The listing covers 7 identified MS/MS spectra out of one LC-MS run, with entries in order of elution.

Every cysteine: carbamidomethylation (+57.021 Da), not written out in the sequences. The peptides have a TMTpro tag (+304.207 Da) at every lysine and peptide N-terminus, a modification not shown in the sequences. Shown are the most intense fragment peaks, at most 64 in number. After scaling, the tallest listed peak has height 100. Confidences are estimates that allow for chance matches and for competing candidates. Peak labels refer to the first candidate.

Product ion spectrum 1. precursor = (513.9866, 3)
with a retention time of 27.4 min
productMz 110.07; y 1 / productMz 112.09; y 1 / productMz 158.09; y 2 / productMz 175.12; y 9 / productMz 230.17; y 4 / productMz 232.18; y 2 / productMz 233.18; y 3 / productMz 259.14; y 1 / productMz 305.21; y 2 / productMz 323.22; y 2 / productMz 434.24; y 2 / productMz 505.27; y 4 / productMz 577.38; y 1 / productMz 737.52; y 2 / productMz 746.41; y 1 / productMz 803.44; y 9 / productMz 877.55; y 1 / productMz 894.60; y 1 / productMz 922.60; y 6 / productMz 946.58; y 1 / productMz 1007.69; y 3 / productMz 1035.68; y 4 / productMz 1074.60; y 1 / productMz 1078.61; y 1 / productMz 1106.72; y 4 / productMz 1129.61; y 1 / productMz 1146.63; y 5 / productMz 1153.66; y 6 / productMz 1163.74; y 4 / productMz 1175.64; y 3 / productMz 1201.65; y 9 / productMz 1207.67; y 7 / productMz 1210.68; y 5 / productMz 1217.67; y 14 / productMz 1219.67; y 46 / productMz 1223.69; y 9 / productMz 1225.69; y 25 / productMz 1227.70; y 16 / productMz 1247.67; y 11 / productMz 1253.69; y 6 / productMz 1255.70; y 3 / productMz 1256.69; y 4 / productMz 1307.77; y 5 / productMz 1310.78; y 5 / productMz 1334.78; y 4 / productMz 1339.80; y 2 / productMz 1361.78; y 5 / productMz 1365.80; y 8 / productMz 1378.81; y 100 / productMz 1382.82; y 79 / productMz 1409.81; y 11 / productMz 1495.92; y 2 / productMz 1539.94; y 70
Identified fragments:
* 175.12 = y1+ +R
* 434.24 = y4+ +GTT
* 505.27 = y5+ +A
* 746.41 = y7+ +QI
* 803.44 = y8+ +G
* 737.52 = b1+ +K
* 922.60 = b3+ +GQ
* 1035.68 = b4+ +I
* 1106.72 = b5+ +A
* 1163.74 = b6+ +G
* 158.09 = y1-NH3+
* 259.14 = y2-NH3+
* 894.60 = a3+
* 1007.69 = a4+
* 1539.94 = precursor+
* 112.09 = imm R-NH3
* 305.21 = intact tag
Matches:
#1 KGQIAGTTR, 90%
Calculated mass: 1538.9390 Da
Precursor mass error: -0.6 ppm
Protein match: Chemokine-like protein TAFA-5 (Tafa5, M0R7X9)
Stretches of unproven order: none

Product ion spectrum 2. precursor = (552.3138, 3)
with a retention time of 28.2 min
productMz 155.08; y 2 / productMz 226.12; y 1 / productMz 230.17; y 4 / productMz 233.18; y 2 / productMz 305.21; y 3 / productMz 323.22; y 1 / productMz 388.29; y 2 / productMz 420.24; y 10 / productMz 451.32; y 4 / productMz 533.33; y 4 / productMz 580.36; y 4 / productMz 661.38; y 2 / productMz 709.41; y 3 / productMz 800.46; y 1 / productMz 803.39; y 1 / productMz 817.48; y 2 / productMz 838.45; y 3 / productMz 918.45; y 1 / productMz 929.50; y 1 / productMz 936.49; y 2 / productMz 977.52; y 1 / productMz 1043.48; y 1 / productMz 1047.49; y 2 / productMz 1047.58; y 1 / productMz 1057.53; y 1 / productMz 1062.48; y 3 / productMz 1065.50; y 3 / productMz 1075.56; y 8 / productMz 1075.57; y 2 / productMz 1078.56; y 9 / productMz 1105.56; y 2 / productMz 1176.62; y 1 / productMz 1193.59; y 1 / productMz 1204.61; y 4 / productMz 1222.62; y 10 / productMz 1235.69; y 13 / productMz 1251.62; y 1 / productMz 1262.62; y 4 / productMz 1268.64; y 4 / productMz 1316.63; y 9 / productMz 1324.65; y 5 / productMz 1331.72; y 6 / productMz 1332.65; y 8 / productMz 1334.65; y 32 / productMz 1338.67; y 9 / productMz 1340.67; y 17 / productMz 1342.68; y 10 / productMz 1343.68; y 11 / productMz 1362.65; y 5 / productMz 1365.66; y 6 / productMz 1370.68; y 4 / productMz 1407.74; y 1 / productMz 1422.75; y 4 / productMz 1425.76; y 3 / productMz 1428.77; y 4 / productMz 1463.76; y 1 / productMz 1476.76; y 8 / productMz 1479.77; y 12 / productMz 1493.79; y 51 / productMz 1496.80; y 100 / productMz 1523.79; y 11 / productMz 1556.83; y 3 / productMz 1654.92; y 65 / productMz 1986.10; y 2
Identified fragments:
* 451.32 = y1+ +K
* 580.36 = y2+ +E
* 709.41 = y3+ +E
* 838.45 = y4+ +E
* 1235.69 = y7+ +IQR
* 420.24 = b1+ +D
* 533.33 = b2+ +I
* 661.38 = b3+ +Q
* 817.48 = b4+ +R
* 1075.57 = b6+ +EE
* 1204.61 = b7+ +E
* 977.52 = y5-NH3+
* 800.46 = b4-NH3+
* 929.50 = b5-NH3+
* 1047.58 = a6+
* 1176.62 = a7+
* 1654.92 = precursor+
* 305.21 = intact tag
Matches:
#1 DIQREEEK, 90%
Calculated mass: 1653.9183 Da
Precursor mass error: +0.8 ppm
Protein match: Charged multivesicular body protein 3 (Chmp3, Q8CGS4)
Stretches of unproven order: none

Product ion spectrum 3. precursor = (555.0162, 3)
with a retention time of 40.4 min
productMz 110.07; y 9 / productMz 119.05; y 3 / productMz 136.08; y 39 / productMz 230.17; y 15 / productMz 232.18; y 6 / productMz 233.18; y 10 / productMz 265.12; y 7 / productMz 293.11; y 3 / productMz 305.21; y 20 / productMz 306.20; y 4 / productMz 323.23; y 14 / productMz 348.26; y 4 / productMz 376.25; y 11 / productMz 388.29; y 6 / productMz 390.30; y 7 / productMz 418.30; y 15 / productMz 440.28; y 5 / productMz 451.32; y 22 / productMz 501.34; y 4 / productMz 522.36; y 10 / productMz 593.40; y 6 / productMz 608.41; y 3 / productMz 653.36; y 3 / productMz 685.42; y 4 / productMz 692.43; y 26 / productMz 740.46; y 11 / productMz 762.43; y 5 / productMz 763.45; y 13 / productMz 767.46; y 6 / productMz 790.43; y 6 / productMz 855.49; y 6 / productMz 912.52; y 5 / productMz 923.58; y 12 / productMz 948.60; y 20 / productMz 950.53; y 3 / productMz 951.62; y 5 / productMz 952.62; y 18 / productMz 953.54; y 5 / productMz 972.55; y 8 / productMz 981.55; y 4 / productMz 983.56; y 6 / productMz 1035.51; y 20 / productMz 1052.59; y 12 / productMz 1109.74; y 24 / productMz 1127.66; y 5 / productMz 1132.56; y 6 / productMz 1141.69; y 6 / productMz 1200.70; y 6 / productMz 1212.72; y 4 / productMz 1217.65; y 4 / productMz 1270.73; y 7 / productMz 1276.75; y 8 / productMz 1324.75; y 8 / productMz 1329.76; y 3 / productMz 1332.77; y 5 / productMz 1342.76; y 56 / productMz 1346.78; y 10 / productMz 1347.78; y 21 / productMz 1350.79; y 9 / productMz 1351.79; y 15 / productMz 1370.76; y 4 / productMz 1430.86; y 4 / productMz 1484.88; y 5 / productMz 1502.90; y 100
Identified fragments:
* 451.32 = y1+ +K
* 522.36 = y2+ +A
* 593.40 = y3+ +A
* 740.46 = y4+ +F
* 855.49 = y5+ +D
* 376.25 = b1+ +A
* 923.58 = b3+ +KD
* 1141.69 = b5+ +FA
* 1212.72 = b6+ +A
* 348.26 = a1+
* 305.21 = intact tag
Matches:
#1 AKDFAAK, 90%
Calculated mass: 1662.0286 Da
Precursor mass error: -1.1 ppm
Protein match: Sacsin (Sacs, D4A1D3)
Stretches of unproven order: none

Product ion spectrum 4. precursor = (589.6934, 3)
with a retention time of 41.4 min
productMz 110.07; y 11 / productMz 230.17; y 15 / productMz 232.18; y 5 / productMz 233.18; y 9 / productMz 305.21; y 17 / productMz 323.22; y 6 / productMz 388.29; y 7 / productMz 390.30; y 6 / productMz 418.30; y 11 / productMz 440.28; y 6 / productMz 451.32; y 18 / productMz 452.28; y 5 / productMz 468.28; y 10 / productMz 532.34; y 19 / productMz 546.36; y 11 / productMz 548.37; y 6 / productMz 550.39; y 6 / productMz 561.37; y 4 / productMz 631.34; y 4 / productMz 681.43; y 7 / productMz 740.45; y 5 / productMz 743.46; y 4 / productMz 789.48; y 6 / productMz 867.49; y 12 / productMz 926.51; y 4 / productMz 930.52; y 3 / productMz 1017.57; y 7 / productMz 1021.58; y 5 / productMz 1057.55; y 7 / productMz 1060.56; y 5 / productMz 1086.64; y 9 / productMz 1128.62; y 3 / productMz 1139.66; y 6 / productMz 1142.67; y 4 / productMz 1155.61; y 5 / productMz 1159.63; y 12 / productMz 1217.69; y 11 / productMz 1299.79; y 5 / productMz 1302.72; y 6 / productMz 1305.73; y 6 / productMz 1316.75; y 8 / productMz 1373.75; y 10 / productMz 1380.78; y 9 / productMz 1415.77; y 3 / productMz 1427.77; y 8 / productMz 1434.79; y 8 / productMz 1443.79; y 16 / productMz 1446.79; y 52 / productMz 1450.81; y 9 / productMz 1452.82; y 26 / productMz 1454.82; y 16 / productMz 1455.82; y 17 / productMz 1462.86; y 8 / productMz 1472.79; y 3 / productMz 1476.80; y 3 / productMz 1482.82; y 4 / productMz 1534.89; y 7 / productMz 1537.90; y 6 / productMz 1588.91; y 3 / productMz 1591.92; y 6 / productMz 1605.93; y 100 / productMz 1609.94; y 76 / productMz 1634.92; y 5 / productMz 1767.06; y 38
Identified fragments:
* 451.32 = y1+ +K
* 550.39 = y2+ +V
* 681.43 = y3+ +M
* 867.49 = y5+ +GE
* 1299.79 = y6+ +K
* 468.28 = b1+ +Y
* 1086.64 = b4+ +KGE
* 1217.69 = b5+ +M
* 1316.75 = b6+ +V
* 440.28 = a1+
* 1767.06 = precursor+
* 305.21 = intact tag
Matches:
#1 YKGEMVK, 90%
Calculated mass: 1766.0582 Da
Precursor mass error: +0.1 ppm
Protein match: mRNA (2'-O-methyladenosine-N(6)-)-methyltransferase (Pcif1, A6JXC6)
Stretches of unproven order: G3-E4

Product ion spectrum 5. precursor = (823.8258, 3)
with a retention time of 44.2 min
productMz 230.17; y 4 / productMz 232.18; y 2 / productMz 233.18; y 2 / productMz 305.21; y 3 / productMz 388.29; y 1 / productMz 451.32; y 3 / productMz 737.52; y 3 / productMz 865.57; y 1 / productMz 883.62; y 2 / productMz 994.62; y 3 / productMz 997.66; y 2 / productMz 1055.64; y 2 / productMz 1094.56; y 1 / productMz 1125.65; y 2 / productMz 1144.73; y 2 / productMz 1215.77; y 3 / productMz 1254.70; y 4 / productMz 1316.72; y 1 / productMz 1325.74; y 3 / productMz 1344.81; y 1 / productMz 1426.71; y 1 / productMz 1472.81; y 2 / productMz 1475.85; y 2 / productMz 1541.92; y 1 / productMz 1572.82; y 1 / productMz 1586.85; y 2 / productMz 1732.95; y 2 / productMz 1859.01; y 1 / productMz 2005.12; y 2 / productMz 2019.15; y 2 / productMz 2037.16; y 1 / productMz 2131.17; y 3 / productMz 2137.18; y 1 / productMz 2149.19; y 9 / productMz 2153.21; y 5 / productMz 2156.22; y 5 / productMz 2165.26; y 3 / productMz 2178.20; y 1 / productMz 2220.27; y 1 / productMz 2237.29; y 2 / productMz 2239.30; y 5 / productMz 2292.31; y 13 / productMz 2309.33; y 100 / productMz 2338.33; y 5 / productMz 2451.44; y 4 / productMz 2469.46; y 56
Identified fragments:
* 451.32 = y1+ +K
* 883.62 = y2+ +K
* 997.66 = y3+ +N
* 1144.73 = y4+ +F
* 1215.77 = y5+ +A
* 1344.81 = y6+ +E
* 1475.85 = y7+ +M
* 1732.95 = y9+ +QE
* 737.52 = b1+ +K
* 865.57 = b2+ +Q
* 994.62 = b3+ +E
* 1125.65 = b4+ +M
* 1254.70 = b5+ +E
* 1325.74 = b6+ +A
* 1472.81 = b7+ +F
* 1586.85 = b8+ +N
* 2019.15 = b9+ +K
* 2469.46 = precursor+
* 305.21 = intact tag
Matches:
#1 KQEMEAFNKK, 90%
Calculated mass: 2468.4567 Da
Precursor mass error: -0.5 ppm
Protein match: Spectrin beta chain, non-erythrocytic 2 (Sptbn2, Q9QWN8)
Stretches of unproven order: none

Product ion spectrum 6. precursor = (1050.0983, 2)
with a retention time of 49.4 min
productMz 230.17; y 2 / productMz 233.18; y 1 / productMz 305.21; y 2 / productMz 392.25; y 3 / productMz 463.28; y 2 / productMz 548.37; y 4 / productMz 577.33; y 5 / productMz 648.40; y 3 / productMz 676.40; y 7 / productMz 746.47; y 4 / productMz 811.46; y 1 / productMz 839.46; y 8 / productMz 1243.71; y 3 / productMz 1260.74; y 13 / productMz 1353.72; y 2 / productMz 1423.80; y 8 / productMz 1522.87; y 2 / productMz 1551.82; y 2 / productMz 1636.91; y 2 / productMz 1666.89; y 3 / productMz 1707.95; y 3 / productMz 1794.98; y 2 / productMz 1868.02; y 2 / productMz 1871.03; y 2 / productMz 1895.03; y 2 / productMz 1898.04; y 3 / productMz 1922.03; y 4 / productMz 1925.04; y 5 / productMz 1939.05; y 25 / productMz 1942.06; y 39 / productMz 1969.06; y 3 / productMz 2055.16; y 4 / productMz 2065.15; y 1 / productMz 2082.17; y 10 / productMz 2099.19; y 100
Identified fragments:
* 548.37 = y2+ +PK
* 746.47 = y4+ +PT
* 1260.74 = y8+
* 1423.80 = y9+ +Y
* 1522.87 = y10+ +V
* 1636.91 = y11+ +N
* 1707.95 = y12+ +A
* 392.25 = b1+ +S
* 463.28 = b2+ +A
* 577.33 = b3+ +N
* 676.40 = b4+ +V
* 839.46 = b5+ +Y
* 1353.72 = b9+
* 1551.82 = b11+ +PT
* 1243.71 = y8-NH3+
* 648.40 = a4+
* 811.46 = a5+
* 2099.19 = precursor+
* 305.21 = intact tag
Matches:
#1 SANVYPNFRPTPK, 99%
Calculated mass: 2098.1821 Da
Precursor mass error: -0.0 ppm
Stretches of unproven order: P6-R9, P10-T11, P12-K13

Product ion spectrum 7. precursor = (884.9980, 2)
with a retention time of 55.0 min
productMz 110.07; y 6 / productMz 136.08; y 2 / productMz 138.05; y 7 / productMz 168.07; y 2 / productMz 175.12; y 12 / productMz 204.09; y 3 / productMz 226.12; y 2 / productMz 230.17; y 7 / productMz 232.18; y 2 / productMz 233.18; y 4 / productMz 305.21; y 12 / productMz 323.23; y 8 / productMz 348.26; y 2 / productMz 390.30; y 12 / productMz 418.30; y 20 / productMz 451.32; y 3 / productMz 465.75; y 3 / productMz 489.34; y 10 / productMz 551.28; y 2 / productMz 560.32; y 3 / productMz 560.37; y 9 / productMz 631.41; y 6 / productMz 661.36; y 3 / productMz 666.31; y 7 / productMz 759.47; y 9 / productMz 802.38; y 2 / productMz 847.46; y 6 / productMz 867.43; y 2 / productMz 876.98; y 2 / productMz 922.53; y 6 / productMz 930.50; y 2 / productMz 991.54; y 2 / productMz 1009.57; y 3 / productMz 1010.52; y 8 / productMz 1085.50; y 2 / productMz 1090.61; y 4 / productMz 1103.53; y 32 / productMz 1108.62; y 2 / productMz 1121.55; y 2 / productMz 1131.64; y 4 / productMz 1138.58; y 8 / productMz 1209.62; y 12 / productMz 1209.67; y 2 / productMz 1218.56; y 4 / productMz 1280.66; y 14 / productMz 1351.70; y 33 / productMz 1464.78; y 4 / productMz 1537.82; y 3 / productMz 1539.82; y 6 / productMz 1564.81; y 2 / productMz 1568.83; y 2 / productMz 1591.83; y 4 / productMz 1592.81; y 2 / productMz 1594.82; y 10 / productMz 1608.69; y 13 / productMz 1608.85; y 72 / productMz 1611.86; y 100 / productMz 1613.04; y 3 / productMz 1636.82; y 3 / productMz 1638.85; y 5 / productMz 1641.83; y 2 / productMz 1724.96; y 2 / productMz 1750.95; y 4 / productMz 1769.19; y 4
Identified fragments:
* 175.12 = y1+ +R
* 560.32 = y6+
* 661.36 = y7+ +T
* 847.46 = y9+ +SV
* 1010.52 = y10+ +Y
* 1138.58 = y11+ +Q
* 1209.62 = y12+ +A
* 1280.66 = y13+ +A
* 1351.70 = y14+ +A
* 418.30 = b1+ +I
* 489.34 = b2+ +A
* 560.37 = b3+ +A
* 631.41 = b4+ +A
* 759.47 = b5+ +Q
* 922.53 = b6+ +Y
* 1009.57 = b7+ +S
* 1108.62 = b8+ +V
* 1209.67 = b9+ +T
* 1090.61 = b8-H2O+
* 390.30 = a1+
* 136.08 = imm Y
* 305.21 = intact tag
Matches:
#1 IAAAQYSVTGSAVAR, 99%
Calculated mass: 1767.9804 Da
Precursor mass error: +0.6 ppm
Protein match: Clathrin coat assembly protein AP180 (Snap91, Q05140)
Stretches of unproven order: G10-A14

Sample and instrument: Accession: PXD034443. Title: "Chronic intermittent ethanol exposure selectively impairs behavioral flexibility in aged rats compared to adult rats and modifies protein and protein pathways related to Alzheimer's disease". The biological material was derived from Rattus norvegicus. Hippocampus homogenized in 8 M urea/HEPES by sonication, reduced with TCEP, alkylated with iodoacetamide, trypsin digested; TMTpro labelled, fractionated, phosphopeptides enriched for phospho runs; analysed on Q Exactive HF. The sample: material: hippocampus; time: aged (70 weeks old at start); tmt mix: ethanol gavage and water gavage rats; fraction: 14. The peptides come from proteins digested with trypsin. The mass spectrometer was Q Exactive HF.